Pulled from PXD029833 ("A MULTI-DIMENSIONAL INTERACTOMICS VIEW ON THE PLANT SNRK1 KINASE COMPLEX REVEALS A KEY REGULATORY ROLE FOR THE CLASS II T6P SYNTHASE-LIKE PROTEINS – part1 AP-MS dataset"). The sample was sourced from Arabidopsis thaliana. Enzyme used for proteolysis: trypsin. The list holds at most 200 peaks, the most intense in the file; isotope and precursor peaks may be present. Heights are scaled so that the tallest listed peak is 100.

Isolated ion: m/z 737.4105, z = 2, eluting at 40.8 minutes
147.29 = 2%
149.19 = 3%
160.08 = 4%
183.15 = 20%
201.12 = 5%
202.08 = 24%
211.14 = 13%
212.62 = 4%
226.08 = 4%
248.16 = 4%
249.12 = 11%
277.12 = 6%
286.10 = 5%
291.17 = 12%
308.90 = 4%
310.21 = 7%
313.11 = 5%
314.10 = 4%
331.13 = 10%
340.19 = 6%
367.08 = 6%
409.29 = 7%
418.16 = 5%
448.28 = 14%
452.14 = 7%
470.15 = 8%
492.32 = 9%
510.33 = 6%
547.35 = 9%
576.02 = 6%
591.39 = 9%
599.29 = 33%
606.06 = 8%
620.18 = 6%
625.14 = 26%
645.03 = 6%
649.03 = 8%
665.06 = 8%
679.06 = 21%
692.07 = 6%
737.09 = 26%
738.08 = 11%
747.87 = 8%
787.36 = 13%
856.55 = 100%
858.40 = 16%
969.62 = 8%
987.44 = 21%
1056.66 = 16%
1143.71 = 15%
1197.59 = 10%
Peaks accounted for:
202.08 → b2
248.16 → y2
310.21 → PLV internal
313.11 → b3-H2O
314.10 → b3-NH3
331.13 → b3
418.16 → b4
448.28 → y4
510.33 → PLVVT internal
547.35 → y5
856.55 → y8
969.62 → y9
1056.66 → y10
1143.71 → y11
ID: SNESSIPLVVTVTK
Confidence in the match: 99%
Competing matches: none
Monoisotopic mass: 1472.8086 Da
Precursor mass error: -1.5 ppm
Matched intensity: 37%
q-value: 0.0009
Observed mass: 1472.806 Da